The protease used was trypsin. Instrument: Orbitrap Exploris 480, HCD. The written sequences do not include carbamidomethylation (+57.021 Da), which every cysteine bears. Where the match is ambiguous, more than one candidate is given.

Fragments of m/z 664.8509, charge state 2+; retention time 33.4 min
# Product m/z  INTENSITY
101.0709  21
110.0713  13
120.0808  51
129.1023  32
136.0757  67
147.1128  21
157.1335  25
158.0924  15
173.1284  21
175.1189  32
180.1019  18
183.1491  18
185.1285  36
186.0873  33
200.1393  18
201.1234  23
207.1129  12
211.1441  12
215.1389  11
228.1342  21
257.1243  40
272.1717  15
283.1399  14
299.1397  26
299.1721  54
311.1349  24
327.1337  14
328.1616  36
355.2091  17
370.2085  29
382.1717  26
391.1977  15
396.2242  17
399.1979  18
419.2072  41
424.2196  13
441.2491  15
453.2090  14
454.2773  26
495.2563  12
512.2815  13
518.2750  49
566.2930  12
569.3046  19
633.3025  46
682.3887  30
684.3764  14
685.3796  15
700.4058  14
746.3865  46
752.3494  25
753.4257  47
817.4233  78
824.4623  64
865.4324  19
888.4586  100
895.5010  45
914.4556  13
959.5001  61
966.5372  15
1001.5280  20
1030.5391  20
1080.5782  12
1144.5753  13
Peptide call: IANAAASLDVPMR 0.99
Formula: C56H97N17O18S
Error: -3.4 ppm
Share of listed intensity explained: 34%
Bond coverage: 6 of 12
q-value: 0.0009
Measured neutral mass: 1327.687 Da
Order not fixed by the main ion series: I1-A2, S7-M12
Labelled peaks: 157.1335 -> a2 | 158.0924 -> y1-17 | 175.1189 -> y1 | 185.1285 -> b2 | 257.1243 -> int(ANA) | 299.1721 -> b3 | 328.1616 -> int(ANAA) | 370.2085 -> b4 | 424.2196 -> b5-17 | 441.2491 -> b5 | 495.2563 -> b6-17 | 512.2815 -> b6 | 817.4233 -> y7 | 888.4586 -> y8 | 959.5001 -> y9 | 1030.5391 -> y10 | 1144.5753 -> y11